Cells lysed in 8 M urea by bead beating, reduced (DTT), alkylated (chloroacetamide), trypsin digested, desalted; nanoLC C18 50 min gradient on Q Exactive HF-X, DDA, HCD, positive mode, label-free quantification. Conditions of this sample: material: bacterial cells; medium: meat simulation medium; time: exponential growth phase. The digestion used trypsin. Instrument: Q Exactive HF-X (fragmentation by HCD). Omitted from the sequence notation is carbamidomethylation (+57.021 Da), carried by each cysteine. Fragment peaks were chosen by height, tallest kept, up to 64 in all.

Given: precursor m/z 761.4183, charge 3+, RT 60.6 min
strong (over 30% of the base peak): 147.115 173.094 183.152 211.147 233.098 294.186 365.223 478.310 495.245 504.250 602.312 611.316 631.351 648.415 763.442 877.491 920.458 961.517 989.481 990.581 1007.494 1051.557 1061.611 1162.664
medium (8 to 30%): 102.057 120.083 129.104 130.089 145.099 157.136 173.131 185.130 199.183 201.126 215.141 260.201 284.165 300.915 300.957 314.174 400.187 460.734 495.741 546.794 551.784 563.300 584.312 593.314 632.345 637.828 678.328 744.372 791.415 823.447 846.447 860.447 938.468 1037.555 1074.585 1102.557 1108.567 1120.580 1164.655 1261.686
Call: PTNHLDLESITALNDGLIAFK, probability 99%
Calculated mass: 2281.1954 Da
Precursor mass error: +16.5 ppm
Intensity explained: 71%
Measured neutral mass: 2281.233 Da
Residues the ladder does not order: P1-L5, G16-L17
Explained peaks:
imm E: 102.057
imm F: 120.083
y1-H2O: 129.104
y1-NH3: 130.089
TA-CO internal: 145.099
y1: 147.115
AL-CO internal: 157.136
TA internal: 173.094
SI-CO internal: 173.131
AL internal: 185.130
SI internal: 201.126
IT internal: 215.141
y2: 294.186
y3: 365.223
LNDG internal: 400.187
b8(2+): 460.734
y4: 478.310
b9-H2O(2+): 495.245
b9-NH3(2+): 495.741
b9(2+): 504.250
b10-H2O(2+): 551.784
b5: 563.300
b11-H2O(2+): 602.312
b11(2+): 611.316
b12-H2O(2+): 637.828
y6: 648.415
b6: 678.328
y7: 763.442
b7: 791.415
y8: 877.491
b8: 920.458
b9-H2O: 989.481
y9: 990.581
b9: 1007.494
y10: 1061.611
b10-H2O: 1102.557
b10: 1120.580
y11: 1162.664